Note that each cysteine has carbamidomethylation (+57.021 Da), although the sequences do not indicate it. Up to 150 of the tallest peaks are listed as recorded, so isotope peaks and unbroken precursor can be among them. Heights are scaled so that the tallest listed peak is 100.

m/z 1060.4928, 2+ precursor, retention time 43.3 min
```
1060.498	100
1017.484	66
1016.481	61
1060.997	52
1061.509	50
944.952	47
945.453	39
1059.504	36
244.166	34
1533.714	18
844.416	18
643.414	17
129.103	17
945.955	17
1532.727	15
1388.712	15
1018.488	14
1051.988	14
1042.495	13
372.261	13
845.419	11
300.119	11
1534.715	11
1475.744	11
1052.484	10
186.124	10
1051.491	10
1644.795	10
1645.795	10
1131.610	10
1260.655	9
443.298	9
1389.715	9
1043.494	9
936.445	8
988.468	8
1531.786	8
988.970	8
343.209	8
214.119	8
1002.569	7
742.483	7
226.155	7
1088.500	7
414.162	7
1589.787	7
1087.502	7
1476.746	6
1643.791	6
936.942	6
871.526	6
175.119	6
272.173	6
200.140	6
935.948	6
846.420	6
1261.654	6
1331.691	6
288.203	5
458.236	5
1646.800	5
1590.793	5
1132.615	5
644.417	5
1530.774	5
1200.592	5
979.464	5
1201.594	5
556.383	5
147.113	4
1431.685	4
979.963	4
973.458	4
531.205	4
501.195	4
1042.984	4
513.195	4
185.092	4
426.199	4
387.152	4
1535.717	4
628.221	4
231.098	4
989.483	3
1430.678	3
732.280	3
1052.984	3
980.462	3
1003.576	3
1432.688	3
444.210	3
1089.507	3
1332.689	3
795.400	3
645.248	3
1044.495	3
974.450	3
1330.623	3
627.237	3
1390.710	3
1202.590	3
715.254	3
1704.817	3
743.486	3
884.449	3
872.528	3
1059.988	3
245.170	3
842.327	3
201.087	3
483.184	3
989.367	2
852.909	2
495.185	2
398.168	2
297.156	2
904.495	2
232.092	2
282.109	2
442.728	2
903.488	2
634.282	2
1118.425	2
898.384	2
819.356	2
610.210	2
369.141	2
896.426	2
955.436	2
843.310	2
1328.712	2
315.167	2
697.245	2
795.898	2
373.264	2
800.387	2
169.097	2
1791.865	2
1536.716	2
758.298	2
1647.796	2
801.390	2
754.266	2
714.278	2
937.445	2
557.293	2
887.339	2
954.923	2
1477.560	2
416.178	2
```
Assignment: SGSPSDNSGAEEMEVSLAKPK (confident, 99%)
Modified residues: none
Cleavages seen: 19 of 20
Protein's organism: Homo sapiens
Neutral mass: 2118.971 Da
Assigned peaks: 1060.498 = precursor++; 1060.997 = precursor++ iso1; 944.952 = y18++; 945.453 = y18++ iso1; 244.166 = y2+; 643.414 = y6+; 129.103 = y1-H2O+; 945.955 = y18++ iso2; 1388.712 = y13+; 1051.988 = precursor-H2O++ iso1; 372.261 = y3+; 300.119 = internal PSD; 1475.744 = y14+; 1052.484 = precursor-H2O++ iso2; 1051.491 = precursor-H2O++; 1131.610 = y10+; 1260.655 = y11+; 443.298 = y4+; 1389.715 = y13+ iso1; 936.445 = y18-NH3++; 988.468 = y19++; 988.970 = y19++ iso1; 1002.569 = y9+; 742.483 = y7+; 226.155 = y2-H2O+; 414.162 = internal PSDN; 1589.787 = y15+; 1476.746 = y14+ iso1; 936.942 = y18-NH3++ iso1; 871.526 = y8+; 200.140 = internal AK; 935.948 = y18-H2O++; 1261.654 = y11+ iso1; 1331.691 = y12+; 1590.793 = y15+ iso1; 1132.615 = y10+ iso1; 644.417 = y6+ iso1; 979.464 = y19-H2O++; 556.383 = y5+; 147.113 = y1+; 979.963 = y19-H2O++ iso1; 531.205 = b6+; 501.195 = internal PSDNS; 513.195 = b6-H2O+; 185.092 = internal SP; 387.152 = internal SPSD; 628.221 = b7-NH3+; 732.280 = b8+; 1052.984 = precursor-H2O++ iso3; 980.462 = y19-H2O++ iso2; 1003.576 = y9+ iso1; 1332.689 = y12+ iso1; 795.400 = y15++; 645.248 = b7+; 627.237 = b7-H2O+; 1390.710 = y13+ iso2; 715.254 = b8-NH3+; 1704.817 = y16+; 743.486 = y7+ iso1; 872.528 = y8+ iso1; 245.170 = y2+ iso1; 842.327 = b10-H2O+; 201.087 = internal AE; 852.909 = y16++; 398.168 = b5-H2O+; 232.092 = b3+; 282.109 = internal PSD-H2O; 1118.425 = b12+; 896.426 = y17++; 843.310 = b10-NH3+; 795.898 = y15++ iso1; 373.264 = y3+ iso1; 937.445 = y18-NH3++ iso2; 416.178 = b5+

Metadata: Origin (species): Homo sapiens. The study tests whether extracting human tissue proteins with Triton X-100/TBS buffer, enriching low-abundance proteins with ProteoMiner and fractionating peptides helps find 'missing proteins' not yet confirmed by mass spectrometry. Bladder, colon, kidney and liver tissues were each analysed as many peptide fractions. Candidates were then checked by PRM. Sample conditions: material: bladder tissue; method: LC-MS/MS, Q Exactive HF. Protein cleavage by trypsin. MS/MS fragmentation: HCD.